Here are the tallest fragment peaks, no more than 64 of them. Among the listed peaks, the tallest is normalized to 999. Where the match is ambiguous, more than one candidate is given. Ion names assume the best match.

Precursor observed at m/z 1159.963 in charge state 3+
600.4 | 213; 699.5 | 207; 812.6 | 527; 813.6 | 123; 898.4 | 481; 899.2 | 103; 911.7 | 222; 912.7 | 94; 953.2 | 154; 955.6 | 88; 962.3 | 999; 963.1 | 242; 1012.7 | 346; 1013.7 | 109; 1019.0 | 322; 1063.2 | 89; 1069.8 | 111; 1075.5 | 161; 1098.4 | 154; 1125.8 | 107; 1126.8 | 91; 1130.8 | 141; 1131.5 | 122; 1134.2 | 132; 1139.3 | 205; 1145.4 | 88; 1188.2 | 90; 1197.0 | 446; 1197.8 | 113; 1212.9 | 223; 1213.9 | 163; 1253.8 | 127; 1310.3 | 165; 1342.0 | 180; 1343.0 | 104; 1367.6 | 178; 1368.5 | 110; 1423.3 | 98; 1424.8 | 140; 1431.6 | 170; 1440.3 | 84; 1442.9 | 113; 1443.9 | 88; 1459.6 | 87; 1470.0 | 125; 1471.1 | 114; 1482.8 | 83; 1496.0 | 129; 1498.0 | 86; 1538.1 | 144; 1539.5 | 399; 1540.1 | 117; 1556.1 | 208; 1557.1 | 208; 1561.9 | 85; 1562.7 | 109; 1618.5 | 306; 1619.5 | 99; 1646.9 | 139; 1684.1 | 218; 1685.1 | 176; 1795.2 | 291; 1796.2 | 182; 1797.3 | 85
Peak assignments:
y6 699.5
y7 +L 812.6
y8 +V 911.7
y9 +T 1012.7
y10 +L 1125.8
y11 +S 1212.9
y12 +E 1342.0
y13 +Q 1470.0
y16 +PEV 1795.2
y16 2+ 898.4
y17 2+ +K 962.3
y18 2+ +L 1019.0
y19 2+ +L 1075.5
y20 2+ +Q 1139.3
y21 2+ +D 1197.0
y24 2+ +DLI 1367.6
y25 2+ +Q 1431.6
y29 2+ 1646.9
y29 3+ 1098.4
b13 1442.9
b14 +L 1556.1
b15 +K 1684.1
y17-H2O 2+ 953.2
b13-H2O 1424.8
y5 or b6-NH3 600.4
b9-H2O or b17 2+ 955.6
y7 iso1 813.6
y8 iso1 912.7
y9 iso1 1013.7
y10 iso1 1126.8
y11 iso1 1213.9
y12 iso1 1343.0
b13 iso1 1443.9
y13 iso1 1471.1
b14 iso1 1557.1
b15 iso1 1685.1
y16 iso1 1796.2
Possible sequences: {"SVSQSQQDLIDQLLKPEVQESLTVLVDQLPK": 0.99}
Modified residues: none; Elemental formula: C152H257N39O53; From protein: Uncharacterized protein YjlC (yjlC, O34633); Protein positions: 11-41; Species: Bacillus subtilis; Precursor neutral mass: 3476.867 Da; Cleavage: one end was not made by the enzyme; Stretches of unproven order: S1-V2, S3-Q6, D8-I10, P16-V18, V26-K31

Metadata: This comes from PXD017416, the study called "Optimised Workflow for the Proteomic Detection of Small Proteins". In terms of species, the sample is from Bacillus subtilis subsp. subtilis str. 168. Protease used: trypsin. The data were collected using CID fragmentation. Fragment m/z values are accurate only to about 0.5.